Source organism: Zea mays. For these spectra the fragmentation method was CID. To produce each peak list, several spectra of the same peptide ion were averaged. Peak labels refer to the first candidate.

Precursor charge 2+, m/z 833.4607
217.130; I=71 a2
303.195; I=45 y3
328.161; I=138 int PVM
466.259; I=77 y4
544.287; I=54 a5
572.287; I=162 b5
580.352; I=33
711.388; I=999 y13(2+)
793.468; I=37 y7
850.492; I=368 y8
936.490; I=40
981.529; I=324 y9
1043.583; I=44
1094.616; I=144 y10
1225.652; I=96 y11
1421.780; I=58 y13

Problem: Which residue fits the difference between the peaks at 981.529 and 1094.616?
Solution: The spacing of 113.087 matches leucine or isoleucine (L/I), whose residue mass is 113.084.

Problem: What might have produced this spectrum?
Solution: MIPVMLMGTLLYGVK - 0.99

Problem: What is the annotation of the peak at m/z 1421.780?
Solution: The signal at m/z 1421.780 corresponds to y13, namely the last 13 residues (PVMLMGTLLYGVK), charge 1+.

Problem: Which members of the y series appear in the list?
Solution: y3, y4, y7, y8, y9, y10, y11 and y13.

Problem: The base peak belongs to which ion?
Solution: The peak at m/z 711.388 is y13(2+): the last 13 residues (PVMLMGTLLYGVK), charge 2+.

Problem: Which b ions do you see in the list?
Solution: b5.